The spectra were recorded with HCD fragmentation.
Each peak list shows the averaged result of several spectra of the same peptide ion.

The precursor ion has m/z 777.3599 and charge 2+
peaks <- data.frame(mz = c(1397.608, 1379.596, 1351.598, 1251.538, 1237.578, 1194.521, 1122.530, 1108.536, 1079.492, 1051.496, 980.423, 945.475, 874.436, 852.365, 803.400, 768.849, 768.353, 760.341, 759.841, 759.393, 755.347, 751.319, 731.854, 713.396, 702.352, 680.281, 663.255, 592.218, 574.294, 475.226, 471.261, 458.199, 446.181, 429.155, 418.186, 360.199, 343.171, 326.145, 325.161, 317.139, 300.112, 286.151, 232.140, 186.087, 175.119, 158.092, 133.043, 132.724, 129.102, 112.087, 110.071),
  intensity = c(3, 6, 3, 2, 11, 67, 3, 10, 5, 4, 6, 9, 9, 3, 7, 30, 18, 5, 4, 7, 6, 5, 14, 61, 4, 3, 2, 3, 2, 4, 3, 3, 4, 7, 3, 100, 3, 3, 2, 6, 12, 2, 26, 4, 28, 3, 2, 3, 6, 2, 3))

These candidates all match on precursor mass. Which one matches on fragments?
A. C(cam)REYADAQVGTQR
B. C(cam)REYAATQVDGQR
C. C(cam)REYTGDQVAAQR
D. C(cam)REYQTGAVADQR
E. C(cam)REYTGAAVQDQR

C(cam)REYAATQVDGQR, candidate B. Match counts for b and y ions: 11 for A, 20 for B, 8 for C, 8 for D and 8 for E.

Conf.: confident
Annotation: [(112.087, "immonium R-NH3"), (133.043, "a1"), (158.092, "y1-NH3"), (175.119, "y1"), (186.087, "GQ internal"), (286.151, "y2-NH3"), (300.112, "b2-NH3"), (317.139, "b2"), (343.171, "y3-NH3"), (360.199, "y3"), (418.186, "a3"), (429.155, "b3-NH3"), (446.181, "b3"), (458.199, "y4-NH3"), (475.226, "y4"), (574.294, "y5"), (592.218, "b4-NH3"), (663.255, "b5-NH3"), (680.281, "b5"), (702.352, "y6"), (751.319, "b6"), (768.353, "prec-H2O++"), (768.849, "prec-NH3++"), (803.400, "y7"), (852.365, "b7"), (874.436, "y8"), (945.475, "y9"), (980.423, "b8"), (1051.496, "a9"), (1079.492, "b9"), (1108.536, "y10"), (1194.521, "b10"), (1237.578, "y11"), (1251.538, "b11"), (1351.598, "a12"), (1379.596, "b12")]